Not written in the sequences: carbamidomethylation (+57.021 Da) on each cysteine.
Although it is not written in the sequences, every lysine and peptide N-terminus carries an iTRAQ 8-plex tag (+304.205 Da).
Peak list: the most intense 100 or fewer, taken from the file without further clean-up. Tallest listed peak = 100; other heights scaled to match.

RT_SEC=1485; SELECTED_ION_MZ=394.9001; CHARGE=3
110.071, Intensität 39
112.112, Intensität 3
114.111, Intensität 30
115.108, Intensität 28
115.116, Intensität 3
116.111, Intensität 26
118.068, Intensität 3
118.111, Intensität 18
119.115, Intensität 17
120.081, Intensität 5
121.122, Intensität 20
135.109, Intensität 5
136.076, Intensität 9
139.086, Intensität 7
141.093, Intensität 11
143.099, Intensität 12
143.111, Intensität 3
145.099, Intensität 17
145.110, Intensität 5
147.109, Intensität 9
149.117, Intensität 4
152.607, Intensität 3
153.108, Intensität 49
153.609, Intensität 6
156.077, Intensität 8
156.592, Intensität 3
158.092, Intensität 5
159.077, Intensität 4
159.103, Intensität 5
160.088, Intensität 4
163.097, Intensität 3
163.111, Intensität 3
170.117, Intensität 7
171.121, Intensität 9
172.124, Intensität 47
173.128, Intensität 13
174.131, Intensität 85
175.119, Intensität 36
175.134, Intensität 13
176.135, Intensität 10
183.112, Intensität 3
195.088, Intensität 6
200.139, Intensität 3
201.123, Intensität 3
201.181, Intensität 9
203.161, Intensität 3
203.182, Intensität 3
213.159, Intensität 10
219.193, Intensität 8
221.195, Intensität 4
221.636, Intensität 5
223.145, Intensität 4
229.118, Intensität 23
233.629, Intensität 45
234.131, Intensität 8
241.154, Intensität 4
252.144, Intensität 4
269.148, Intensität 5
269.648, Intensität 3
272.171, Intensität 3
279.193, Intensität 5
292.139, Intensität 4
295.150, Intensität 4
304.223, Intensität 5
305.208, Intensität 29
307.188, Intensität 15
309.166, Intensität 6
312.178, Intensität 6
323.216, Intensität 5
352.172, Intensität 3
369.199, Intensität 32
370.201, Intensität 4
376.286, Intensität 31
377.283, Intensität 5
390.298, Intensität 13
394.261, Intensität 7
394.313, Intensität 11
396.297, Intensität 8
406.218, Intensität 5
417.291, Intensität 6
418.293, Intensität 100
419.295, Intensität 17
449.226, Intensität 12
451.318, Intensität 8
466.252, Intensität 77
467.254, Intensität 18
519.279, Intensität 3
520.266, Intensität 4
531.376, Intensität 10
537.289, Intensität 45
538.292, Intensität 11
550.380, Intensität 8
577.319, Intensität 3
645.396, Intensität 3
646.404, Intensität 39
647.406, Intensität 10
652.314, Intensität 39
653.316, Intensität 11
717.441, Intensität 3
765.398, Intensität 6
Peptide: IIDAPGHR - 99%
Mods: only the fixed ones
Molecular formula: C45[13C]7H87N16[15N]O14
Calculated monoisotopic mass: 1181.6824 Da
Intensity explained: 57%
Bond coverage: 7 of 7
Neutral mass: 1181.678 Da
Peak assignments:
y(1)	175.119
y(2)	312.178
y(2)^2	156.592
y(3)	369.199
y(4)	466.252
y(4)^2	233.629
y(5)	537.289
y(5)^2	269.148
y(6)	652.314
y(7)	765.398
b(1)	418.293
b(2)	531.376
b(3)	646.404
b(4)	717.441
y(1)-NH3	158.092
y(2)-NH3	295.150
y(3)-NH3	352.172
y(4)-NH3	449.226
y(5)-NH3	520.266
a(1)	390.298
GH internal	195.088
ID-CO internal	201.123
ID internal	229.118
PGH internal	292.139
H immonium	110.071
reporter ion	114.111
reporter ion	115.108
reporter ion	115.116
reporter ion	116.111
reporter ion	118.111
reporter ion	119.115
reporter ion	121.122
y(4)^2 iso1	234.131
y(5)^2 iso1	269.648
y(3) iso1	370.201
b(1) iso1	419.295
y(4) iso1	467.254
y(5) iso1	538.292
b(3) iso1	647.406
y(6) iso1	653.316

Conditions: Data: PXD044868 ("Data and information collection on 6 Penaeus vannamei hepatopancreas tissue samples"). Sample organism: Penaeus vannamei. Sample conditions: material: hepatopancreas; treatment: white spot syndrome virus infection; time: 12 h post infection. Proteins were subjected to digestion with trypsin. Spectra were acquired on Q Exactive HF.